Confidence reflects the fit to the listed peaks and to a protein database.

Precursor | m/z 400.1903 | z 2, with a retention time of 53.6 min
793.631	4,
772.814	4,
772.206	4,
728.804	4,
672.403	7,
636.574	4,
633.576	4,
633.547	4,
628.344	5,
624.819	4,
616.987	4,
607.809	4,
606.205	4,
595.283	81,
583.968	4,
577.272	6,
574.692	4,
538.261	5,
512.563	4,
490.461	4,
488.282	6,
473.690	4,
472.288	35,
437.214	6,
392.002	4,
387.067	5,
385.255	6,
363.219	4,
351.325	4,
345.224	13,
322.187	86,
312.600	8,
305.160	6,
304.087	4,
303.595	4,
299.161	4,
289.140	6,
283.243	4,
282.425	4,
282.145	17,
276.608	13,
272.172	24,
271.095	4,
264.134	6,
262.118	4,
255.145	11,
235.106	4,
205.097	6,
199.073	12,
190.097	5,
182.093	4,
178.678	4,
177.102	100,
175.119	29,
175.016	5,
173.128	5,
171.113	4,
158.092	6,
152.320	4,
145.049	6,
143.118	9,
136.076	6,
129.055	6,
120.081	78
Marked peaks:
y1	175.119
y2	322.187
y3	437.214
y4	538.261
y5	595.283
b2	205.097
b3	262.118
y1-NH3	158.092
y2-NH3	305.160
y5-H2O	577.272
y5-H2O++	289.140
a2	177.102
Imm-F	120.081
Likeliest peptide: GFGTDFR 0.99
Formula: C36H50N10O11 | Calculated mass: 798.3661 Da | Matched intensity: 57% | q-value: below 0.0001 | Organism: Chlamydomonas reinhardtii | Precursor neutral mass: 798.366 Da

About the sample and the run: The origin of the sample is Chlamydomonas reinhardtii. Recorded for this sample: material: soluble secretome of mating gametes; extract: SDS-PAGE gel slice, tryptic digest. Peptides were generated by digestion with trypsin. Mass spectrometer: Orbitrap Fusion.